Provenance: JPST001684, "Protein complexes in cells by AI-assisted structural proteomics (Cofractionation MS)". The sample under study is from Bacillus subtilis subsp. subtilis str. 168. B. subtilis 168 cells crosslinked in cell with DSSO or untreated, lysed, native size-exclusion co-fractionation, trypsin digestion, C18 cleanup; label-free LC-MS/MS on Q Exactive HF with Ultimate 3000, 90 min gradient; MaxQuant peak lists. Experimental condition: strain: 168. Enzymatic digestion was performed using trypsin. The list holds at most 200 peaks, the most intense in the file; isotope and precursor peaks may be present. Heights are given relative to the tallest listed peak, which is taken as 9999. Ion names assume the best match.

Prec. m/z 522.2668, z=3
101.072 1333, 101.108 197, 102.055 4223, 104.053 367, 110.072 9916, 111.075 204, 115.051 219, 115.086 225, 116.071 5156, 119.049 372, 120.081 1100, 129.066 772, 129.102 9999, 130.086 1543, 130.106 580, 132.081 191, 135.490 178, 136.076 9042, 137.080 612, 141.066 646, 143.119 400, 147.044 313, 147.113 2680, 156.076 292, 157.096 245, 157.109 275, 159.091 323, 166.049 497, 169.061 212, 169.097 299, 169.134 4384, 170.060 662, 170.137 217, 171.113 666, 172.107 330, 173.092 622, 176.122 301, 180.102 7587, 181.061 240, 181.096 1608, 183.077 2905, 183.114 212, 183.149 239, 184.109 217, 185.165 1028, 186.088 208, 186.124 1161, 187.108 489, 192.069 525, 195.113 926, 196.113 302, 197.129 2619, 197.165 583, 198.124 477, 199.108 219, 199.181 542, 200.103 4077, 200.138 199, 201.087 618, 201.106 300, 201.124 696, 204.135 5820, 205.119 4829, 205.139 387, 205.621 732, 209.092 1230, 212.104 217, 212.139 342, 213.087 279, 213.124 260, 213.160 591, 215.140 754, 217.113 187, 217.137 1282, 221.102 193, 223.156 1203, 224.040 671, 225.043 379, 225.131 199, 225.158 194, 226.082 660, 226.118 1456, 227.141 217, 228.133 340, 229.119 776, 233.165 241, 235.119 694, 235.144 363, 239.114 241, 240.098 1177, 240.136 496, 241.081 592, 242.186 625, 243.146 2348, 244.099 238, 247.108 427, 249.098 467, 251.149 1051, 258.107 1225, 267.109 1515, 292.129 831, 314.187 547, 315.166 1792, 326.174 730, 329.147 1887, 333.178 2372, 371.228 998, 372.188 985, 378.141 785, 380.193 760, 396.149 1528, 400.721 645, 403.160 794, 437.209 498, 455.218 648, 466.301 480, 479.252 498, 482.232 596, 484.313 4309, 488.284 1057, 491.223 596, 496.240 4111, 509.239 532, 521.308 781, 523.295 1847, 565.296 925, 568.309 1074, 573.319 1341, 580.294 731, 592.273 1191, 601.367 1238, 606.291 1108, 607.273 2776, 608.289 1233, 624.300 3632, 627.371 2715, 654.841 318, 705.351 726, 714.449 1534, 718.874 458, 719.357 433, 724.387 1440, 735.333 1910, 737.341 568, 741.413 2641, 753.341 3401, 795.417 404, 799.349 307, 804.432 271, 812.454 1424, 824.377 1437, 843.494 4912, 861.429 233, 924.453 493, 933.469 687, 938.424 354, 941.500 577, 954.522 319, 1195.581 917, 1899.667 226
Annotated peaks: 147.113 = y1, 204.135 = y2, 333.178 = y3, 496.240 = y4, 624.300 = y5, 753.341 = y6, 824.377 = y7, 938.424 = y8, 242.186 = b2, 371.228 = b3, 484.313 = b4, 627.371 = b5, 314.187 = b5 2+, 741.413 = b6, 812.454 = b7, 941.500 = b8, 129.102 = y1-H2O, 130.086 = y1-NH3, 186.124 = y2-H2O, 187.108 = y2-NH3, 315.166 = y3-H2O, 606.291 = y5-H2O, 607.273 = y5-NH3, 735.333 = y6-H2O, 225.158 = b2-NH3, 466.301 = b4-H2O, 724.387 = b6-NH3, 795.417 = b7-NH3, 101.108 = a1, 329.147 = int. E(me)NA, 101.072 = imm Q, 102.055 = imm E, 136.076 = imm Y, 130.106 = y1-H2O 13C, 137.080 = imm Y 13C, 205.139 = y2 13C
Peptide call: KLELE(me)NAEQYEGK
How sure: 90%
Chemical formula: C68H109N17O25
Monoisotopic mass: 1563.7781 Da
Error: +0.3 ppm
Intensity explained: 40%
Cleavages seen: 11 of 12
Protein's organism: Bacillus subtilis
Measured neutral mass: 1563.779 Da
Residues the ladder does not order: K1-L2